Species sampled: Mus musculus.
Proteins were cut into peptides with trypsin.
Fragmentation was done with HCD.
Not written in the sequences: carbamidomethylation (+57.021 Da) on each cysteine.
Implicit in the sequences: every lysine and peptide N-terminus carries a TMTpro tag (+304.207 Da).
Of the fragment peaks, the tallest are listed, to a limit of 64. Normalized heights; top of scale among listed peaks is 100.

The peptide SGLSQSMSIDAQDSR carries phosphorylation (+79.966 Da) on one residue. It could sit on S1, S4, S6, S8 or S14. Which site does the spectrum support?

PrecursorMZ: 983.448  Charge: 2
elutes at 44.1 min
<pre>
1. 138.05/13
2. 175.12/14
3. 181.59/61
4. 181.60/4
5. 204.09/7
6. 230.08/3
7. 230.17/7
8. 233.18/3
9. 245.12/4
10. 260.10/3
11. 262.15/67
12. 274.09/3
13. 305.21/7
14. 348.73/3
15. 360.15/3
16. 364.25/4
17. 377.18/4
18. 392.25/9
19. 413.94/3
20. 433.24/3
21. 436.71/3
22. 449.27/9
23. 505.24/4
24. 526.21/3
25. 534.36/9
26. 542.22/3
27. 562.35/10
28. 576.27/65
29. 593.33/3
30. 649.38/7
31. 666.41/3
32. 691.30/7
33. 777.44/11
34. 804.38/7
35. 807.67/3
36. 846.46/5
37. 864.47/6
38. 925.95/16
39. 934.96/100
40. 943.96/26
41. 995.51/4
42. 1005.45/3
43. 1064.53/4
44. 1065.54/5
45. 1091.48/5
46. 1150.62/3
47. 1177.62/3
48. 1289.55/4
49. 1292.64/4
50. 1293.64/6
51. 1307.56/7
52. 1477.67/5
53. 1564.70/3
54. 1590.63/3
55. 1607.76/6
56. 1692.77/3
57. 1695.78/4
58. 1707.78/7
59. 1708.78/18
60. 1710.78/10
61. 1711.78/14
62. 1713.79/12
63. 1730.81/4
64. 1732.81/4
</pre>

site: S8 | peptide: SGLSQSMS(+79.97)IDAQDSR. Fits S8, not S6: b(6) at 864.47 and b(7) at 995.51. Compatible with b(4) at 649.38, b(5) at 777.44 and b(6) at 864.47: S8. Not compatible: S4. The modification must be on S8, not on S14, to fit y(2) at 262.15, y(5) at 576.27 and y(6) at 691.30.

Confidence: 0.99
Fragment matches:
* 175.12 = y(1)
* 245.12 = y(2)-NH3
* 262.15 = y(2)
* 305.21 = cleaved tag
* 360.15 = y(3)-NH3
* 364.25 = a(1)
* 377.18 = y(3)
* 392.25 = b(1)
* 449.27 = b(2)
* 505.24 = y(4)
* 534.36 = a(3)
* 562.35 = b(3)
* 576.27 = y(5)
* 649.38 = b(4)
* 691.30 = y(6)
* 777.44 = b(5)
* 804.38 = y(7)
* 846.46 = b(6)-H2O
* 864.47 = b(6)
* 995.51 = b(7)
* 1064.53 = b(8)-H3PO4
* 1065.54 = b(8)-H3PO4 isotope
* 1091.48 = y(10)-H3PO4
* 1177.62 = b(9)-H3PO4
* 1292.64 = b(10)-H3PO4
* 1293.64 = b(10)-H3PO4 isotope